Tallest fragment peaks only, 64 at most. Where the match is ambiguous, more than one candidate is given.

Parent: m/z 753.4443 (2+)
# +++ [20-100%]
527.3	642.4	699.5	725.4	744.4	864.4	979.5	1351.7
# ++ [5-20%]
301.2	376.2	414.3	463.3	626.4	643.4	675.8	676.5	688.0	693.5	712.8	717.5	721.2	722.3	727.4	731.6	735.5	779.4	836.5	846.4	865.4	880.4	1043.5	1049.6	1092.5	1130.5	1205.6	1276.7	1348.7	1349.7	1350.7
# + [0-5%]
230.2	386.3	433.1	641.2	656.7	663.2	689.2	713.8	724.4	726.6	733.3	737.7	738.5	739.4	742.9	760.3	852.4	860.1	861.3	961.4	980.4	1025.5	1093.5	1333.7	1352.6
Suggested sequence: [+229.1629]-AILDHTYSK[+229.1629]
Confidence: probable
Modified residues: a TMT 6/10/11-plex tag on the N-terminus and a TMT 6/10/11-plex tag on K9; Backbone bonds with an ion: 8 of 8; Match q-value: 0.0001; From protein: Actin-like protein 6B (ACTL6B, O94805); Taxon: Homo sapiens; Observed mass: 1504.874 Da
Fragment annotation: 376.2 -> y1 | 463.3 -> y2 | 626.4 -> y3 | 727.4 -> y4 | 864.4 -> y5 | 979.5 -> y6 | 1092.5 -> y7 | 1205.6 -> y8 | 301.2 -> b1 | 414.3 -> b2 | 527.3 -> b3 | 642.4 -> b4 | 779.4 -> b5 | 880.4 -> b6 | 1043.5 -> b7 | 1130.5 -> b8 | 846.4 -> y5-18 | 961.4 -> y6-18 | 1025.5 -> b7-18 | 386.3 -> a2 | 852.4 -> a6 | 744.4 -> precursor-18^2 | 643.4 -> b4 isotope | 865.4 -> y5 isotope | 980.4 -> y6 isotope | 1093.5 -> y7 isotope

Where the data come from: Sampled organism(s): Homo sapiens. Enzyme used for proteolysis: trypsin. Fragmentation by CID; spectra measured on Orbitrap Fusion. MS2 resolution: low (0.5 m/z tolerance).